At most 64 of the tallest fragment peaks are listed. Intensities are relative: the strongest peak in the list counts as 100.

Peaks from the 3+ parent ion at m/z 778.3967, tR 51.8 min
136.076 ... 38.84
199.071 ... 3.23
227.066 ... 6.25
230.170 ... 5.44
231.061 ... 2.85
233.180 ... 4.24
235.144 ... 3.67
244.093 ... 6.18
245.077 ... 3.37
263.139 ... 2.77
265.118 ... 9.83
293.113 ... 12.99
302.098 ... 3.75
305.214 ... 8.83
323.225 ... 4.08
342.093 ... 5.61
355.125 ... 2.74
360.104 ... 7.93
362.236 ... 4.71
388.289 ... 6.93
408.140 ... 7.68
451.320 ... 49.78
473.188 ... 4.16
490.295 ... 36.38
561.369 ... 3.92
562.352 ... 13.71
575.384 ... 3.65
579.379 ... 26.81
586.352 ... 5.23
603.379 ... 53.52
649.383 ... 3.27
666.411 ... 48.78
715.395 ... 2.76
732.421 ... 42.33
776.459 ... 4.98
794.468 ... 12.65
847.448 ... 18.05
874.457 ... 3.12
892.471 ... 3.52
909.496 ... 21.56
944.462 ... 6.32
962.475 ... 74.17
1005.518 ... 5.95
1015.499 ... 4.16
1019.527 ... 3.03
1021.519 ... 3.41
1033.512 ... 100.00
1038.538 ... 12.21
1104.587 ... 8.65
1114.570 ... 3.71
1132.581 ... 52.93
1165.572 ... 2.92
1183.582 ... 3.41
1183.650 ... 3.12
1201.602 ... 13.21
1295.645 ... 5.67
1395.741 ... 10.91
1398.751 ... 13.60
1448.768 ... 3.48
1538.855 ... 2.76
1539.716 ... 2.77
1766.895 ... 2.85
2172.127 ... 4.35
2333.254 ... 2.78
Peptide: [TMTpro]-GQLEDDAVYEDQSQK[TMTpro]
How sure: firm, 99%
Close rivals: none close
Elemental formula: C87[13C]14H159N21[15N]4O37
Share of listed intensity explained: 91%
Observed mass: 2332.168 Da
Stretches of unproven order: none
Identified fragments: 136.076 -> Y immonium, 227.066 -> internal ED-H2O, 231.061 -> internal DD, 235.144 -> internal VY-CO, 244.093 -> internal DQ, 245.077 -> internal ED, 263.139 -> internal VY, 265.118 -> internal YE-CO, 293.113 -> internal YE, 302.098 -> internal DDA, 305.214 -> whole tag, 342.093 -> internal EDD-H2O, 360.104 -> internal EDD, 362.236 -> b1, 408.140 -> internal YED, 451.320 -> y1, 473.188 -> internal LEDD, 490.295 -> b2, 561.369 -> y2-H2O, 562.352 -> y2-NH3, 575.384 -> a3, 579.379 -> y2, 586.352 -> b3-NH3, 603.379 -> b3, 649.383 -> y3-NH3, 666.411 -> y3, 715.395 -> b4-NH3, 732.421 -> b4, 776.459 -> y4-H2O, 794.468 -> y4, 847.448 -> b5, 892.471 -> y5-NH3, 909.496 -> y5, 944.462 -> b6-H2O, 962.475 -> b6, 1005.518 -> a7, 1015.499 -> b7-H2O, 1021.519 -> y6-NH3, 1033.512 -> b7, 1038.538 -> y6, 1104.587 -> a8, 1114.570 -> b8-H2O, 1132.581 -> b8, 1183.582 -> y7-H2O, 1201.602 -> y7, 1295.645 -> b9, 1539.716 -> b11

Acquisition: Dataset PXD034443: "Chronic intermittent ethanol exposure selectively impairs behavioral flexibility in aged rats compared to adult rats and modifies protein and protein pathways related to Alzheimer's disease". Sampled organism(s): Rattus norvegicus. The sample was digested using trypsin. Data acquired on Q Exactive HF.